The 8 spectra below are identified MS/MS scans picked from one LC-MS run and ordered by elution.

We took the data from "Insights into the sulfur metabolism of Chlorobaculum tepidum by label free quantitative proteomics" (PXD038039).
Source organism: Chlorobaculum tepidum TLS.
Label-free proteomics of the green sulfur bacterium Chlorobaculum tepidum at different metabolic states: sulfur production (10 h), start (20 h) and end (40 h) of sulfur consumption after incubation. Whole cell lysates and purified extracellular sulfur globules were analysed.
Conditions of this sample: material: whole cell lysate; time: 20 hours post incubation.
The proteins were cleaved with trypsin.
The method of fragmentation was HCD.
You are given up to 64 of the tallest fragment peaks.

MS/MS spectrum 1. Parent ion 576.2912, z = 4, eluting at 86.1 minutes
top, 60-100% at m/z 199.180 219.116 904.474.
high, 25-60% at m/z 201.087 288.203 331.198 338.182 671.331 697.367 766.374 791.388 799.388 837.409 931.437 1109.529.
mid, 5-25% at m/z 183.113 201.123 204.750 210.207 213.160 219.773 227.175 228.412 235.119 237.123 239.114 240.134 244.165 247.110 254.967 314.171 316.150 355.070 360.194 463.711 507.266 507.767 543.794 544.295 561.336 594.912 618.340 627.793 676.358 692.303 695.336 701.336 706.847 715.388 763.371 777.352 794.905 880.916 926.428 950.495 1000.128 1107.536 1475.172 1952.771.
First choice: IIVDTYGGAAPHGGGAFSGKDPSK (fairly high, 90%)
Ions assigned: 331.198 y3; 1107.536 y12; 671.331 y14^2+; 706.847 y15^2+; 799.388 y18^2+; 880.916 y19^2+; 931.437 y20^2+; 227.175 b2; 314.171 y3-NH3; 701.336 y7-NH3; 199.180 a2; 240.134 internal AAP; 316.150 internal VDT
Likely also present: AELAAEYDLR (2+, m/z 575.79): 201.087 b2; 288.203 y2; 695.336 y5; 766.374 y6; 837.409 y7; 950.495 y8

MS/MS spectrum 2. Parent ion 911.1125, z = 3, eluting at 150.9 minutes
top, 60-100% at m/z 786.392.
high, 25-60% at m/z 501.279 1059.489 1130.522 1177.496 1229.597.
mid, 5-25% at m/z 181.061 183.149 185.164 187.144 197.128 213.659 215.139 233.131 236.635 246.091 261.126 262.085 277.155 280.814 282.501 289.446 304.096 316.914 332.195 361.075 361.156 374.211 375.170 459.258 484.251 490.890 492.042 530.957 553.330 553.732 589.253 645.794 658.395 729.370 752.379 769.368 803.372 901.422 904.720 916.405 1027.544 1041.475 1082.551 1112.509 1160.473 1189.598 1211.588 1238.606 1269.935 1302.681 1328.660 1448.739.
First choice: NM[Oxidation]ITGAAQMDGAILVVAGTDGPMPQTR (fairly high, 90%)
Ions assigned: 501.279 y4; 729.370 y6; 786.392 y7; 901.422 y8; 1059.489 y10; 1130.522 y11; 1229.597 y12; 1328.660 y13; 262.085 b2; 375.170 b3; 803.372 b8; 1177.496 b12; 484.251 y4-NH3; 769.368 y7-NH3; 1041.475 y10-H2O; 1112.509 y11-H2O; 1211.588 y12-H2O; 916.405 b9-H2O; 1160.473 b12-NH3; 187.144 internal IT-CO; 197.128 internal IT-H2O; 215.139 internal IT; 233.131 internal M[Oxidation]I-CO; 261.126 internal M[Oxidation]I; 304.096 internal MDG

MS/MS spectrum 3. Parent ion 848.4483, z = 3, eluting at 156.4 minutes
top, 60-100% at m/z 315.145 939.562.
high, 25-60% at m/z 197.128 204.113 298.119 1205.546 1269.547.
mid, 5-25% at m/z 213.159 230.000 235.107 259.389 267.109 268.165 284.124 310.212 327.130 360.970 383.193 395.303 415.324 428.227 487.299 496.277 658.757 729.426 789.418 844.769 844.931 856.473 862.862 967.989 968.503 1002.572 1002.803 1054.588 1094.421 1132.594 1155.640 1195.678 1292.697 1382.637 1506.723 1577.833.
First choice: DAPVLLLDEPTSHTDPILEAQLR (high, 99%)
Ions assigned: 487.299 y4; 729.426 y6; 939.562 y8; 1054.588 y9; 1155.640 y10; 1292.697 y11; 1577.833 y14; 789.418 y14^2+; 967.989 y17^2+; 284.124 b3; 383.193 b4; 496.277 b5; 844.931 y15-H2O^2+; 268.165 internal APV; 310.212 internal PVL

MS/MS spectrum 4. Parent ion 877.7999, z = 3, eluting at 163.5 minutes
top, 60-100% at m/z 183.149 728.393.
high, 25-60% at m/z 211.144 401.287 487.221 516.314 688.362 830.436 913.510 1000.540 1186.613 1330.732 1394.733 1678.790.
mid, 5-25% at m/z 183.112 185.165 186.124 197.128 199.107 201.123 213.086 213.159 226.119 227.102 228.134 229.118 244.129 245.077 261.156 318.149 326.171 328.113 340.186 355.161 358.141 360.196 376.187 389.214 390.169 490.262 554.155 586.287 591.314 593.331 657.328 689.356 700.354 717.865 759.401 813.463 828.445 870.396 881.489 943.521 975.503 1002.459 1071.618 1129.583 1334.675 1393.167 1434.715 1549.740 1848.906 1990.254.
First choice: KVEDSGIVFIDEIDKIAAPTTGAGGK (fairly high, 90%)
Ions assigned: 261.156 y3; 389.214 y5; 490.262 y6; 591.314 y7; 688.362 y8; 759.401 y9; 830.436 y10; 943.521 y11; 1071.618 y12; 828.445 b8; 186.124 y2-H2O; 244.129 y3-NH3; 1129.583 y23-NH3^2+; 211.144 b2-NH3; 340.186 b3-NH3; 376.187 internal FID

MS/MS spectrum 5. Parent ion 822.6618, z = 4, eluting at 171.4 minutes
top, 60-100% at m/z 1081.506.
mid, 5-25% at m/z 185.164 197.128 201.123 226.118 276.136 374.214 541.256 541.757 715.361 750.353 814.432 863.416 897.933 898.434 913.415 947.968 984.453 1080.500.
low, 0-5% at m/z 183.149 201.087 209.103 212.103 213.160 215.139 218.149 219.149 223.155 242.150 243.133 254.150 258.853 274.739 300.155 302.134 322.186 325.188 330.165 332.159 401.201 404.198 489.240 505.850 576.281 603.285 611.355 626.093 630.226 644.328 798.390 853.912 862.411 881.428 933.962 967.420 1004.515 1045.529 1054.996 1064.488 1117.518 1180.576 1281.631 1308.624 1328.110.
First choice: M[Oxidation]KQTAEDFLGEKVTEAVITVPAYFNDAQR (high, 99%)
Ions assigned: 374.214 y3; 489.240 y4; 603.285 y5; 750.353 y6; 913.415 y7; 984.453 y8; 1081.506 y9; 541.256 y9^2+; 1180.576 y10; 1281.631 y11; 276.136 b2; 404.198 b3; 576.281 b5; 967.420 b8; 1080.500 b9; 862.411 b15^2+; 897.933 b16^2+; 1064.488 y9-NH3; 1045.529 b19-H2O^2+; 185.164 internal VI-CO; 197.128 internal VP; 201.087 internal AE; 201.123 internal VT; 213.160 internal VI; 215.139 internal IT; 300.155 internal LGE; 302.134 internal TAE; 330.165 internal VTE; 332.159 internal PAY; 401.201 internal VTEA

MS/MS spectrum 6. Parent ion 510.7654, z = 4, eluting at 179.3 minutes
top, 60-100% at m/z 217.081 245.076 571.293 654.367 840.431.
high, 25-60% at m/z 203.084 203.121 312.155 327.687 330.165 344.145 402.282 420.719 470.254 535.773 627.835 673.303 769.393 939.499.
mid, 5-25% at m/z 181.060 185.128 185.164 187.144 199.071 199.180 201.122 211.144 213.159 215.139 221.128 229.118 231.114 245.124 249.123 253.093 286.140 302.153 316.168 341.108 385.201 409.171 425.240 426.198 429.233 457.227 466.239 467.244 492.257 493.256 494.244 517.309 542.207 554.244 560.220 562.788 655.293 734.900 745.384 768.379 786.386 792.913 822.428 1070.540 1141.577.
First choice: DEVIDTLIAMVADHDKVR (high, 99%)
Ions assigned: 402.282 y3; 517.309 y4; 654.367 y5; 327.687 y5^2+; 769.393 y6; 385.201 y6^2+; 840.431 y7; 420.719 y7^2+; 939.499 y8; 470.254 y8^2+; 1070.540 y9; 535.773 y9^2+; 1141.577 y10; 571.293 y10^2+; 627.835 y11^2+; 734.900 y13^2+; 245.076 b2; 344.145 b3; 457.227 b4; 673.303 b6; 786.386 b7; 822.428 y7-H2O; 554.244 b5-H2O; 655.293 b6-H2O; 768.379 b7-H2O; 217.081 a2; 429.233 a4; 185.128 internal IA; 185.164 internal VI-CO; 187.144 internal TL-CO; 201.122 internal EV-CO; 203.084 internal AM; 203.121 internal MV-CO; 213.159 internal VI; 215.139 internal TL; 229.118 internal EV; 231.114 internal MV; 253.093 internal DH; 286.140 internal VAD; 302.153 internal AMV; 312.155 internal IDT-H2O; 316.168 internal IAM; 330.165 internal IDT

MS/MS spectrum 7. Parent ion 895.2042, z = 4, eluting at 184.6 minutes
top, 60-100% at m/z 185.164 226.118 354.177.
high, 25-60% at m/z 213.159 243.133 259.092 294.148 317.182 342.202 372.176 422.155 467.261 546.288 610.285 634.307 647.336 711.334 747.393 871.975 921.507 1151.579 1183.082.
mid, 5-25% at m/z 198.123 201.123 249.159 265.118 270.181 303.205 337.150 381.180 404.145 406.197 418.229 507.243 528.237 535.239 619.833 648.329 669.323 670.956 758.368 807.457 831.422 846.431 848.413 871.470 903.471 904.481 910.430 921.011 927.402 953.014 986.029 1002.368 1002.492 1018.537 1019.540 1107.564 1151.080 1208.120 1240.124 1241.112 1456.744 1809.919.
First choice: VLEEYLPQQLSDEEVEAAIREIIAQTGATSM[Oxidation]K (fairly high, 90%)
Ions assigned: 294.148 y2; 381.180 y3; 610.285 y6; 711.334 y7; 910.430 y9; 903.471 y17^2+; 953.014 y18^2+; 1183.082 y22^2+; 213.159 b2; 342.202 b3; 634.307 b5; 747.393 b6; 317.182 y3-CH4SO; 418.229 y4-CH4SO; 546.288 y6-CH4SO; 647.336 y7-CH4SO; 846.431 y9-CH4SO; 871.470 y17-CH4SO^2+; 921.011 y18-CH4SO^2+; 1151.080 y22-CH4SO^2+; 185.164 a2; 354.177 internal PQQ; 372.176 internal LEE; 404.145 internal EEY-H2O; 406.197 internal EYL; 422.155 internal EEY; 467.261 internal LPQQ; 535.239 internal LEEY; 669.323 internal PQQLSD; 871.975 y17-CH4SO^2+ 13C; 921.507 y18-CH4SO^2+ 13C; 1151.579 y22-CH4SO^2+ 13C

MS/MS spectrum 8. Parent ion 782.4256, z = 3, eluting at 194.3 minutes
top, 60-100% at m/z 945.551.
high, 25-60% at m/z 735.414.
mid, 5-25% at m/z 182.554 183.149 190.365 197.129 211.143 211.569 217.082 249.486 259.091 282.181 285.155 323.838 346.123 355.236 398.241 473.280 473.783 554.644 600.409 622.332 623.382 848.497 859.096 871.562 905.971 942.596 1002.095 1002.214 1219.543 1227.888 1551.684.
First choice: NGLLLDYGDEEALASALQLLVK (fairly high, 90%)
Ions assigned: 600.409 y5; 871.562 y8; 942.596 y9; 285.155 b3; 398.241 b4; 1219.543 b11